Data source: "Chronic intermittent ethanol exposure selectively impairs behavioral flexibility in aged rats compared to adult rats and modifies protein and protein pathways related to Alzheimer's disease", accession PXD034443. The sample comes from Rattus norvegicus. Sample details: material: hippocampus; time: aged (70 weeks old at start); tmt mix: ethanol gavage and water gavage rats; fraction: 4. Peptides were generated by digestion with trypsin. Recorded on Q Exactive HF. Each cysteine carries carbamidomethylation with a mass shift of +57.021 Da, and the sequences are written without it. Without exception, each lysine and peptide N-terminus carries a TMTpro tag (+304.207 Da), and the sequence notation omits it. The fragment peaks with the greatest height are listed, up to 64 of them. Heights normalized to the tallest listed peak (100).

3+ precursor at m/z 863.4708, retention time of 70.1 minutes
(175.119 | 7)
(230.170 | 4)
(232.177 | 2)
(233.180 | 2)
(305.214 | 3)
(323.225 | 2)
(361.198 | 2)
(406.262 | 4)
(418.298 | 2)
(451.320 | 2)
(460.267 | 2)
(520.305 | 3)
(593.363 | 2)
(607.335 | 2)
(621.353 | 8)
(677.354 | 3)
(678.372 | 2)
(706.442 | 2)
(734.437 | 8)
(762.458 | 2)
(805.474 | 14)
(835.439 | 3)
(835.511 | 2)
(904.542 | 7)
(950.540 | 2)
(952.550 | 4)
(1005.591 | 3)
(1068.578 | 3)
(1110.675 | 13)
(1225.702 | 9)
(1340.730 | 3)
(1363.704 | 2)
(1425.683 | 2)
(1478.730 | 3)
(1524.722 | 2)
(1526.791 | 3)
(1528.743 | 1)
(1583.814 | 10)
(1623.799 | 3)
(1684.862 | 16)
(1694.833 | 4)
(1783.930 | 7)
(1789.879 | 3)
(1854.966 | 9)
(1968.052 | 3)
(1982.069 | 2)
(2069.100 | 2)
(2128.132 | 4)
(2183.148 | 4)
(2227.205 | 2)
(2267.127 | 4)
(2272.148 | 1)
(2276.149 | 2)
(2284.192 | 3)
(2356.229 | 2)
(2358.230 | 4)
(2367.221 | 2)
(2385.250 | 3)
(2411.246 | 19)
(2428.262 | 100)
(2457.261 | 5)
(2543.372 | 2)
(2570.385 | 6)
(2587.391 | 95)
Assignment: TNTLAVTGGEDDKAFVWR - 0.99
Modifications: only the fixed ones | Chemical formula: C103[13C]14H184N26[15N]4O35 | Protein: Angio-associated, migratory cell protein (Aamp, G3V7V2) | Measured neutral mass: 2587.391 Da | Order not fixed by the main ion series: G9-E10
Fragment matches: 175.119 = y1 +R, 361.198 = y2 +W, 460.267 = y3 +V, 607.335 = y4 +F, 678.372 = y5 +A, 1110.675 = y6 +K, 1225.702 = y7 +D, 1340.730 = y8 +D, 1526.791 = y10 +GE, 1583.814 = y11 +G, 1684.862 = y12 +T, 1783.930 = y13 +V, 1854.966 = y14 +A, 1968.052 = y15 +L, 2069.100 = y16 +T, 2183.148 = y17 +N, 406.262 = b1 +T, 520.305 = b2 +N, 621.353 = b3 +T, 734.437 = b4 +L, 805.474 = b5 +A, 904.542 = b6 +V, 1005.591 = b7 +T, 1363.704 = b11, 1478.730 = b12 +D, 1982.069 = b14 +KA, 593.363 = a3, 706.442 = a4, 305.214 = intact tag